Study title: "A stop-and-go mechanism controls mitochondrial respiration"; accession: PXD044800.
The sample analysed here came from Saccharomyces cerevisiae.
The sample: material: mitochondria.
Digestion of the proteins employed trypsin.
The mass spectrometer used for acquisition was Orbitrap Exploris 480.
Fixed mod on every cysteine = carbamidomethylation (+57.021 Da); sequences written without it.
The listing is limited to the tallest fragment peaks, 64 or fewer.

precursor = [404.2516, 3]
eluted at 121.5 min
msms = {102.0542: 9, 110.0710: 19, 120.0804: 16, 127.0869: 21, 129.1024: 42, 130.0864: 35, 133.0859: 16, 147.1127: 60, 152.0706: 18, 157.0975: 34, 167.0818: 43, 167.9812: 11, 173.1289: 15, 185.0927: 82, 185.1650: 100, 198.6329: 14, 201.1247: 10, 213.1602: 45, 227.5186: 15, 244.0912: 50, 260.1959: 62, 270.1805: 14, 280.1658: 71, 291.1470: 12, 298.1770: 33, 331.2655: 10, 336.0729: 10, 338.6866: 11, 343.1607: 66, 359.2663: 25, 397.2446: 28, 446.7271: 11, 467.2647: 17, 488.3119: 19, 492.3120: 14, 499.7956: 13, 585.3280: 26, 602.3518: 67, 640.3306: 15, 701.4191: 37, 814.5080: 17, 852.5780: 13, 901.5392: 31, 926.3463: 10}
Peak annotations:
185.17,a2
185.09,internal-PS
280.17,internal-LPS-H2O
602.35,y5
343.16,internal-VNE
260.20,y2
147.11,y1
244.09,internal-NE
213.16,b2
167.08,internal-PS-H2O
129.10,y1-H2O
701.42,y6
130.09,y1-NH3
157.10,internal-PS-CO
298.18,internal-LPS
901.54,y8
397.24,b4
585.33,y5-NH3
359.27,y3
488.31,y4
814.51,y7
640.33,internal-PSIVNE
173.13,internal-SI-CO
492.31,b5-H2O
499.80,y9(2+)
201.12,internal-SI
102.05,Imm-E
Proposed sequence: VLPSIVNEVLK
Chance of being right: 99%
Intensity explained: 81%
Cleavages seen: 9 of 10
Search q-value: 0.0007
Source protein: Prohibitin-2 (PHB2, P50085)
Residues whose order the peaks leave open: V1-L2